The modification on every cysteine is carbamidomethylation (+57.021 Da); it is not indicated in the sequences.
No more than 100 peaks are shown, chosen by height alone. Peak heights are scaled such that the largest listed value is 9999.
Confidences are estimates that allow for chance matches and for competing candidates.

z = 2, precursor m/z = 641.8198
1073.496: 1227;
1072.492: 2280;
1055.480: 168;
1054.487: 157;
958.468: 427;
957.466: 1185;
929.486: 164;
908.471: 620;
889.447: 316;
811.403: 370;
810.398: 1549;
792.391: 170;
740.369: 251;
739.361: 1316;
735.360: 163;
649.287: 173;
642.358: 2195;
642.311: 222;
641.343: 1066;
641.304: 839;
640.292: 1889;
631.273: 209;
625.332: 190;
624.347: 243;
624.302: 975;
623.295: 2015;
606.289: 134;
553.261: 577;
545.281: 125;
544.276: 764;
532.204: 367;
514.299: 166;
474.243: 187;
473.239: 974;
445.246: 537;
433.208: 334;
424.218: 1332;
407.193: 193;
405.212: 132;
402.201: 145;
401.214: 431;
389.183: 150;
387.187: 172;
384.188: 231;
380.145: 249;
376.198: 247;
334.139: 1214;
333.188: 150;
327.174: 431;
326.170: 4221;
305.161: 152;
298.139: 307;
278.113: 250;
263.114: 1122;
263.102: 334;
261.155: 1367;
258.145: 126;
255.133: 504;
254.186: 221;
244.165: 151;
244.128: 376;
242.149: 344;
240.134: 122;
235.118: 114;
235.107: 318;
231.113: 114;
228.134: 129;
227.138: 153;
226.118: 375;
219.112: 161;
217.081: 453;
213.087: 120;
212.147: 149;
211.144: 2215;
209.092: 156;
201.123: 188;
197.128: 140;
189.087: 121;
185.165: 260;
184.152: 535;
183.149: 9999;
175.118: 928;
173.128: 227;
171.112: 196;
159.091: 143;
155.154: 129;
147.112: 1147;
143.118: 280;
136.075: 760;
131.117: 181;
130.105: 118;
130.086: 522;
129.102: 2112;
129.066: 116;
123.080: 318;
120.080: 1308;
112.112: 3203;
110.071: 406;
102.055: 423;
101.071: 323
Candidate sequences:
1. (+26.02)-ALDFAVSEYNK, probability 85%
Modified residues: an acetaldehyde adduct on the N-terminus | Precursor error: +0.7 ppm | Matched intensity: 65% | Bond coverage: 8 of 10 | Protein's organism: Mus musculus
Peak assignments: imm(E) (102.055); imm(F) (120.080); y1-H2O (129.102); y1-NH3 (130.086); y1-H2O 13C (130.105); imm(Y) (136.075); int AV-CO (143.118); y1 (147.112); int AV (171.112); a2 (183.149); a2 13C (184.152); int SE-CO (189.087); b2 (211.144); b2 13C (212.147); int SE (217.081); int FA (219.112); int DF-CO (235.107); int AVS-H2O (240.134); y2-NH3 (244.128); int AVS (258.145); y2 (261.155); int DF (263.102); int YN (278.113); b3 (326.170); b3 13C (327.174); int DFA (334.139); int SEY (380.145); int AVSE (387.187); int FAVS (405.212); y3-NH3 (407.193); y3 (424.218); int DFAV (433.208); a4 (445.246); b4 (473.239); b4 13C (474.243); b5 (544.276); b5 13C (545.281); y4 (553.261); b6-H2O (625.332); y6 (739.361); y6 13C (740.369); y7-H2O (792.391); y7 (810.398); y7 13C (811.403); y8 (957.466); y8 13C (958.468); y9-H2O (1054.487); y9 (1072.492); y9 13C (1073.496)

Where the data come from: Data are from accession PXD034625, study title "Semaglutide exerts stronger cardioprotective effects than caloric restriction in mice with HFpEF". The biological material was derived from Mus musculus. Recorded for this sample: material: blood plasma. Digestion was done with trypsin. The peptide ions were fragmented by HCD.